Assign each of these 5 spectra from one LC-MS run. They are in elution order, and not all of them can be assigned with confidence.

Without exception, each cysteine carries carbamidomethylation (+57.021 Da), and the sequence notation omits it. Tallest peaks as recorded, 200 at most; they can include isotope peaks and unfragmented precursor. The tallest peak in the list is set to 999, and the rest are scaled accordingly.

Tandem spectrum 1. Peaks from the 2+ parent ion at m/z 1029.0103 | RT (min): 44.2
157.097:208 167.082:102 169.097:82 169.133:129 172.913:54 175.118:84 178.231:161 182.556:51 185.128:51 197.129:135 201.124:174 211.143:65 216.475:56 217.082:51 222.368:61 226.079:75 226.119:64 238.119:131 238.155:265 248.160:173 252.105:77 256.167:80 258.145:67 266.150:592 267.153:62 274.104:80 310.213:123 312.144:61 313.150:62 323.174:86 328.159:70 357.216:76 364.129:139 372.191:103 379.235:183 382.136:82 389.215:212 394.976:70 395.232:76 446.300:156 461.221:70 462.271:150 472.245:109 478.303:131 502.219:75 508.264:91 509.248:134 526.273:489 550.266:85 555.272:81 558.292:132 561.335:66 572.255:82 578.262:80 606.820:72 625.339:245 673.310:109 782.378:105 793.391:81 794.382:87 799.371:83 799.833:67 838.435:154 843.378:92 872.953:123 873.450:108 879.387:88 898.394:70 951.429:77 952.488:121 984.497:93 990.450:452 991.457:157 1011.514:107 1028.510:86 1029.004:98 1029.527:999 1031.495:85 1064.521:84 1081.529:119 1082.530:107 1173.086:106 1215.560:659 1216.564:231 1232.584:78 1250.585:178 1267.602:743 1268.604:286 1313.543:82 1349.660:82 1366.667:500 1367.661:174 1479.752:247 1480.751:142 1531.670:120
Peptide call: ITS(ph)PVLVGEENNVVHNQK [95%]
Interpreted peaks: 197.129 -> b2-H2O, 258.145 -> y2-NH3, 310.213 -> internal-PVL, 328.159 -> internal-NNV, 364.129 -> b3-H2O, 372.191 -> y3-NH3, 382.136 -> b3, 389.215 -> y3, 508.264 -> y4-H2O, 509.248 -> y4-NH3, 526.273 -> y4, 550.266 -> a5, 578.262 -> b5, 625.339 -> y5, 838.435 -> y15(2+), 872.953 -> y16-H3PO4(2+), 873.450 -> y16-H3PO4(2+) M+1, 952.488 -> y8, 1029.004 -> p(2+), 1064.521 -> y9-NH3, 1081.529 -> y9, 1082.530 -> y9 M+1, 1250.585 -> y11-NH3, 1267.602 -> y11, 1268.604 -> y11 M+1, 1349.660 -> y12-NH3, 1366.667 -> y12, 1367.661 -> y12 M+1, 1479.752 -> y13, 1480.751 -> y13 M+1

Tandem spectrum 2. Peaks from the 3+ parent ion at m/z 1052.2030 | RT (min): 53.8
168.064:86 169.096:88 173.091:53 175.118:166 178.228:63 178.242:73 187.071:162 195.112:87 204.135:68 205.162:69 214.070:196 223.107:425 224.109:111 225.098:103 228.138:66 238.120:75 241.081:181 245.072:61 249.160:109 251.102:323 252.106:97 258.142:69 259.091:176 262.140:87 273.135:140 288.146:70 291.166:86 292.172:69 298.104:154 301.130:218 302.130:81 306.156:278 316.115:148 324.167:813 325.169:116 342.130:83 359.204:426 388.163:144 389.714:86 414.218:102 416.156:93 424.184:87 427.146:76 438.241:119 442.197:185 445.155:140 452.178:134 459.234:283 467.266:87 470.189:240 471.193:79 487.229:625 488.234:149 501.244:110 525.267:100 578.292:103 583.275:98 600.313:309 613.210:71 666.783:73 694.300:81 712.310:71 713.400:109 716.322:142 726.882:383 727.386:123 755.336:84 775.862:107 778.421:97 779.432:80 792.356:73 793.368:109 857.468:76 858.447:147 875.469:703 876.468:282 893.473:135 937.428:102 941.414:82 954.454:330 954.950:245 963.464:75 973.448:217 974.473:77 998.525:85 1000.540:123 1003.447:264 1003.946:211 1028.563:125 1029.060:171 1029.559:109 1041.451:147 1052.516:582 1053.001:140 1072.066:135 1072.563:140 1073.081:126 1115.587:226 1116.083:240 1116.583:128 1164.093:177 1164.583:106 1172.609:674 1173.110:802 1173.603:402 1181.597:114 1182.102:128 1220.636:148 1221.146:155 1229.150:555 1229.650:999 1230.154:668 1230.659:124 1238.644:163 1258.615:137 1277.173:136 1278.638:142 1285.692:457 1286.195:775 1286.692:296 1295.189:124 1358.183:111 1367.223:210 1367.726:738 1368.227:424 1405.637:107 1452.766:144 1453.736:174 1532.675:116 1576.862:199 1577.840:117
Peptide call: VSHYIINSSGPRPPVPPSPAQPPPGVS(ph)PSR [90%]
Interpreted peaks: 169.096 -> b2-H2O, 175.118 -> y1, 306.156 -> b3-H2O, 324.167 -> b3, 325.169 -> b3 M+1, 359.204 -> y3, 388.163 -> internal-SHY, 389.714 -> y8-H3PO4(2+), 414.218 -> b7(2+), 438.241 -> y9-H3PO4(2+), 459.234 -> a4, 487.229 -> b4, 488.234 -> b4 M+1, 501.244 -> internal-SHYI, 578.292 -> b11(2+), 600.313 -> b5, 713.400 -> b6, 726.882 -> y15-H3PO4(2+), 727.386 -> y15-H3PO4(2+) M+1, 775.862 -> y15(2+), 778.421 -> y8-H3PO4, 875.469 -> y9-H3PO4, 876.468 -> y9-H3PO4 M+1, 973.448 -> y9, 1028.563 -> y21-H3PO4(2+), 1029.060 -> y21-H3PO4(2+) M+1, 1029.559 -> y21-H3PO4(2+) M+2, 1072.066 -> y22-H3PO4(2+), 1072.563 -> y22-H3PO4(2+) M+1, 1115.587 -> y23-H3PO4(2+), 1116.083 -> y23-H3PO4(2+) M+1, 1116.583 -> y23-H3PO4(2+) M+2, 1172.609 -> y24-H3PO4(2+), 1173.110 -> y24-H3PO4(2+) M+1, 1173.603 -> y24-H3PO4(2+) M+2, 1229.150 -> y25-H3PO4(2+), 1229.650 -> y25-H3PO4(2+) M+1, 1230.154 -> y25-H3PO4(2+) M+2, 1230.659 -> y25-H3PO4(2+) M+3, 1285.692 -> y26-H3PO4(2+), 1286.195 -> y26-H3PO4(2+) M+1, 1286.692 -> y26-H3PO4(2+) M+2, 1367.223 -> y27-H3PO4(2+), 1452.766 -> y15-H3PO4

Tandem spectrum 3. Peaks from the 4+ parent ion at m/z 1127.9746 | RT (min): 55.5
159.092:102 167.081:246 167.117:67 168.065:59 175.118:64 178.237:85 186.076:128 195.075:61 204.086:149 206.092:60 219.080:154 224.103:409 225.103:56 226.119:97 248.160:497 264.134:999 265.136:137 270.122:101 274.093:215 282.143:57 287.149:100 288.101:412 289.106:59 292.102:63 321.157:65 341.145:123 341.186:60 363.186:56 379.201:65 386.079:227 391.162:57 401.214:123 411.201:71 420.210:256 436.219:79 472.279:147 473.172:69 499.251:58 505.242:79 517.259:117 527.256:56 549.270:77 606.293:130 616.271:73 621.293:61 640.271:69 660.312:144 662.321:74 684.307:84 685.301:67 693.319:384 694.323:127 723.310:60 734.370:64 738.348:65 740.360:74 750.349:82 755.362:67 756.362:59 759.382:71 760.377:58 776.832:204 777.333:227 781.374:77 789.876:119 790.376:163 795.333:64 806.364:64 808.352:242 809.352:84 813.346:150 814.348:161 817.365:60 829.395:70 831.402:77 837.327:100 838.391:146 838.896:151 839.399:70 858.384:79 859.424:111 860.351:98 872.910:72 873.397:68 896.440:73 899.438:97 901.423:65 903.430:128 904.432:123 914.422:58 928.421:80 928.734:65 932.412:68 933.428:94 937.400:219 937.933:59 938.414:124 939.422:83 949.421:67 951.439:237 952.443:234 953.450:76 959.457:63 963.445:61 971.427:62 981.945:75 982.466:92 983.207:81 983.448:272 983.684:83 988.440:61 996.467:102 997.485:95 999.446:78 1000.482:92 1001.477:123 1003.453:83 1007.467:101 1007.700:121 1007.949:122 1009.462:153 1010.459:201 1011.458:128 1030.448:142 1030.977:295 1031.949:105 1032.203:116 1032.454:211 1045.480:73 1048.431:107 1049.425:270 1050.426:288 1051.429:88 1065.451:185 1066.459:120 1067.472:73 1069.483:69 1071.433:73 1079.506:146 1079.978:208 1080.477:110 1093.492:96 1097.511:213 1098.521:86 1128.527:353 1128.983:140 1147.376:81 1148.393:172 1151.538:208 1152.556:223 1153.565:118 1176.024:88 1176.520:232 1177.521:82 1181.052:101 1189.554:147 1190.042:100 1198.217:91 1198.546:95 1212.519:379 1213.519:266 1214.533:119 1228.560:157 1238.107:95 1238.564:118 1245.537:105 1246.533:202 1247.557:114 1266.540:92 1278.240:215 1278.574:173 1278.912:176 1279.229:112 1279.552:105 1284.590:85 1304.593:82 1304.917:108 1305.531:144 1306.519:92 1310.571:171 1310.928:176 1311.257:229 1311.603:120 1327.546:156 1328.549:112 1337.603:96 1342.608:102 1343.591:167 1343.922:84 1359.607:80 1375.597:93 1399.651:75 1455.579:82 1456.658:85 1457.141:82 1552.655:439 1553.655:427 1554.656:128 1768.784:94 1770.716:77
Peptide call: M(ox)AS(ph)PPPSGPPSAAHTPFHQS(ph)PVEEKSEPQDFQEDSWGDTK [35%]; else M(ox)AS(ph)PPPSGPPSAAHT(ph)PFHQSPVEEKSEPQDFQEDSWGDTK [20%]; else M(ox)ASPPPSGPPSAAHT(ph)PFHQS(ph)PVEEKSEPQDFQEDSWGDTK [10%]; else M(ox)AS(ph)PPPS(ph)GPPSAAHTPFHQSPVEEKSEPQDFQEDSWGDTK [10%]
Interpreted peaks, taking the likeliest candidate: 159.092 -> immonium W, 219.080 -> b2, 248.160 -> y2, 264.134 -> internal-PPS-H2O, 265.136 -> internal-PPS-H2O M+1, 282.143 -> internal-PPS, 288.101 -> b3-H3PO4, 289.106 -> b3-H3PO4 M+1, 341.145 -> internal-PQD, 363.186 -> y3, 379.201 -> internal-PPPS, 386.079 -> b3, 391.162 -> internal-QDF, 420.210 -> y4, 436.219 -> internal-PPPSG, 606.293 -> y5, 616.271 -> internal-PQDFQ, 693.319 -> y6, 694.323 -> y6 M+1, 723.310 -> b8-H3PO4, 776.832 -> y13(2+), 777.333 -> y13(2+) M+1, 808.352 -> y7, 809.352 -> y7 M+1, 937.400 -> y8, 1048.431 -> y9-NH3, 1065.451 -> y9, 1066.459 -> y9 M+1, 1176.024 -> y20(2+), 1176.520 -> y20(2+) M+1, 1212.519 -> y10, 1213.519 -> y10 M+1, 1214.533 -> y10 M+2, 1310.571 -> y35(3+), 1327.546 -> y11, 1328.549 -> y11 M+1, 1552.655 -> y13, 1553.655 -> y13 M+1, 1554.656 -> y13 M+2

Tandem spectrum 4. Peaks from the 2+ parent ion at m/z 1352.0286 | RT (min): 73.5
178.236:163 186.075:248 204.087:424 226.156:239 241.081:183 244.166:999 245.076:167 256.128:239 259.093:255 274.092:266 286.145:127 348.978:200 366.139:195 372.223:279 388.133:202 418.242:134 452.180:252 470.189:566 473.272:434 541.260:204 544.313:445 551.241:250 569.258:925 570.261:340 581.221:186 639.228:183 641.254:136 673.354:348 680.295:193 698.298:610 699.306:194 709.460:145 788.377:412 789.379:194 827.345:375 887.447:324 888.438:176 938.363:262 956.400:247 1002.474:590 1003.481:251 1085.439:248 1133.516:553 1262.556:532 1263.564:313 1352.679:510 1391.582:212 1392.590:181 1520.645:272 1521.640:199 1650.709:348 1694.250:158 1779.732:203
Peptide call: GDLS(ph)DVEEEEEEEMDVDEATGAPK [99%]
Interpreted peaks: 226.156 -> y2-H2O, 241.081 -> internal-EE-H2O, 244.166 -> y2, 245.076 -> internal-DE, 259.093 -> internal-EE, 372.223 -> y4, 388.133 -> internal-EEE, 470.189 -> b5-H3PO4, 473.272 -> y5, 544.313 -> y6, 569.258 -> b6-H3PO4, 570.261 -> b6-H3PO4 M+1, 673.354 -> y7, 698.298 -> b7-H3PO4, 699.306 -> b7-H3PO4 M+1, 788.377 -> y8, 789.379 -> y8 M+1, 827.345 -> b8-H3PO4, 887.447 -> y9, 1002.474 -> y10, 1003.481 -> y10 M+1, 1133.516 -> y11, 1262.556 -> y12, 1263.564 -> y12 M+1, 1520.645 -> y14, 1521.640 -> y14 M+1

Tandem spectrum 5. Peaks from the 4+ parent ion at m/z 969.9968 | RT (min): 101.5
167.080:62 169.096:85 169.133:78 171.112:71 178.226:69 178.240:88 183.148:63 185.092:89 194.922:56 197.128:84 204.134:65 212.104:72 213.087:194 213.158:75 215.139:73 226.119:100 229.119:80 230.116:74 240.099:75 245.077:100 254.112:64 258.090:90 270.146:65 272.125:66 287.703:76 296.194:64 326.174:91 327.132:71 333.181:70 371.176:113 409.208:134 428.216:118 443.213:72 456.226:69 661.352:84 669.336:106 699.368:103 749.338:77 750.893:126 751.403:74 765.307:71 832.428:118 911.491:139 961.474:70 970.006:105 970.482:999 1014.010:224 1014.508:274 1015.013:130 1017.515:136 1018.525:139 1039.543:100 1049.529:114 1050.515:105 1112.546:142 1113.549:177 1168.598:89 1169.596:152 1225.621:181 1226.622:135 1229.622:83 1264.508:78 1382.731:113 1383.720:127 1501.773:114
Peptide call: VAEQVGIDKGDIPDLTQAPSSLMETLEQHLNTLEGK [90%]
Interpreted peaks: 171.112 -> b2, 204.134 -> y2, 254.112 -> internal-PSS-H2O, 272.125 -> internal-PSS, 333.181 -> y3, 428.216 -> b4, 661.352 -> y6, 911.491 -> y8, 1014.010 -> y18(2+), 1014.508 -> y18(2+) M+1, 1015.013 -> y18(2+) M+2, 1039.543 -> y9, 1049.529 -> y19(2+), 1112.546 -> b11, 1113.549 -> y20(2+), 1168.598 -> y10, 1225.621 -> b12, 1226.622 -> b12 M+1, 1382.731 -> y12

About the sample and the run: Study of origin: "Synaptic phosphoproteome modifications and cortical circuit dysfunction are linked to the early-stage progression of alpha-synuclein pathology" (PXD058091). organism=Mus musculus. Mice were injected in the cortex or striatum with mouse alpha-synuclein preformed fibrils (PFFs) or monomeric alpha-synuclein as control to model early synucleinopathy. Phosphoproteomics of sensorimotor cortex homogenates 3 months post-injection compares PFF- versus monomer-injected animals for each injection site. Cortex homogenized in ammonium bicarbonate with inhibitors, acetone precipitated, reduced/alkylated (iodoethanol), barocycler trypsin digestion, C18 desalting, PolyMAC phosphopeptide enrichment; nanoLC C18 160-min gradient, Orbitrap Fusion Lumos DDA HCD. Sample details: strain: C57; material: sensorimotor cortex homogenate; treatment: alpha-synuclein preformed fibrils; time: 3 months post-injection; extract: phosphopeptide enrichment (PolyMAC). Proteins were cut into peptides with trypsin. Spectra from Orbitrap Fusion Lumos, fragmentation method HCD.